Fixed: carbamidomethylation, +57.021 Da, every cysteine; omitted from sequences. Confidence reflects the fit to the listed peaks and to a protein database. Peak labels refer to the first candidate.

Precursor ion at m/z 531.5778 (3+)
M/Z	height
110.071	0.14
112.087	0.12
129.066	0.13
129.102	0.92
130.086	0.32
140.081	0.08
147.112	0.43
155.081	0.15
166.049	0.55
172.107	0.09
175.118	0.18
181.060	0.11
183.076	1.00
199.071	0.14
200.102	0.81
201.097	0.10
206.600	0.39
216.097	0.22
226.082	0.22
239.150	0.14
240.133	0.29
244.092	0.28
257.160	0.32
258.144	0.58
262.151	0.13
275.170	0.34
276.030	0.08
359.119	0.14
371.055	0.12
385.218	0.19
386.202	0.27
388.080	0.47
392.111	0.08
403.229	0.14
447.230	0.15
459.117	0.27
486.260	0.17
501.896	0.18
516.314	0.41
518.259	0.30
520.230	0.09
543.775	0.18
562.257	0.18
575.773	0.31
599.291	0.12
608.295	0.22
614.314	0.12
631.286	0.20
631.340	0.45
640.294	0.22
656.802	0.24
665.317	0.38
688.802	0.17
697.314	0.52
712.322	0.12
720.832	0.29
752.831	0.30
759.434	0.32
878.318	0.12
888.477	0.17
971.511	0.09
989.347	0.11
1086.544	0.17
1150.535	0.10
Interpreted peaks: 147.112 y1 +K, 275.170 y2 +Q, 403.229 y3 +Q, 516.314 y4 +L, 631.340 y5 +D, 759.434 y6 +K, 888.477 y7 +E, 518.259 y8++ +M[Oxidation], 1150.535 y9 +D, 575.773 y9++, 640.294 y10++ +E, 697.314 y11++ +N, 200.102 b2 +AQ, 129.102 y1-H2O, 130.086 y1-NH3, 257.160 y2-H2O, 258.144 y2-NH3, 385.218 y3-H2O, 386.202 y3-NH3, 614.314 y5-NH3, 971.511 y8-CH4SO, 486.260 y8-CH4SO++, 1086.544 y9-CH4SO, 543.775 y9-CH4SO++, 608.295 y10-CH4SO++, 631.286 y10-H2O++, 665.317 y11-CH4SO++, 688.802 y11-NH3++, 752.831 y12-NH3++, 183.076 b2-NH3, 172.107 a2, 216.097 internal-NE-CO, 226.082 internal-NE-H2O, 244.092 internal-NE, 359.119 internal-NED, 392.111 internal-EDM[Oxidation]
Proposed peptide: AQNEDM[Oxidation]EKDLQQK, probability 99%
Modifications: oxidation on M6; Chemical formula: C63H105N19O27S; Calculated mass: 1591.7148 Da; Explained intensity: 68%; Protein match: Laminin subunit alpha-2 (Lama2, Q60675); Protein positions: 1759-1771; Species: Mus musculus; Order taken from the database: A1-Q2

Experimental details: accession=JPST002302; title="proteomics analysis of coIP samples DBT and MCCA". Origin (species): Mus musculus. Recorded for this sample: genotype: wild type; treatment: IgG control pull-down. Peptides were generated by digestion with trypsin. MS2 spectra: HCD, acquired on Q Exactive.